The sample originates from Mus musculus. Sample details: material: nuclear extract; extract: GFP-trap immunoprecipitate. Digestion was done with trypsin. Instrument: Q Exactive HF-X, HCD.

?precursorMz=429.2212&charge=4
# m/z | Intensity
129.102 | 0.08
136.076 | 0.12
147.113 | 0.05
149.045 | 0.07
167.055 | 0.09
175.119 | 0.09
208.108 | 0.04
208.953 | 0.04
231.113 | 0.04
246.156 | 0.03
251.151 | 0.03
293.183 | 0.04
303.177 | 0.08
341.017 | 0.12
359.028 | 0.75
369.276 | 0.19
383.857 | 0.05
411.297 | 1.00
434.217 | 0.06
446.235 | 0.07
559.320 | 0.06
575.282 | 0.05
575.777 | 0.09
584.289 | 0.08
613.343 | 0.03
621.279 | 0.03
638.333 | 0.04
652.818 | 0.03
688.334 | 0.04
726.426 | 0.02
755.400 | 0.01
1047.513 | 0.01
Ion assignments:
175.12,y1
303.18,y2
434.22,y3
652.82,y9^2
688.33,y10^2
584.29,b9^2
208.11,b2-H2O
575.28,b9-H2O^2
575.78,b9-NH3^2
136.08,imm Y
Best candidate: QPIAHYRWDLMQR (0.99)
PTMs: none | Monoisotopic mass: 1712.8569 Da | Precursor error: -0.7 ppm | Bond coverage: 6 of 12 | Protein's organism: Mus musculus | Precursor neutral mass: 1712.856 Da | Stretches of unproven order: Q1-I3, H5-D9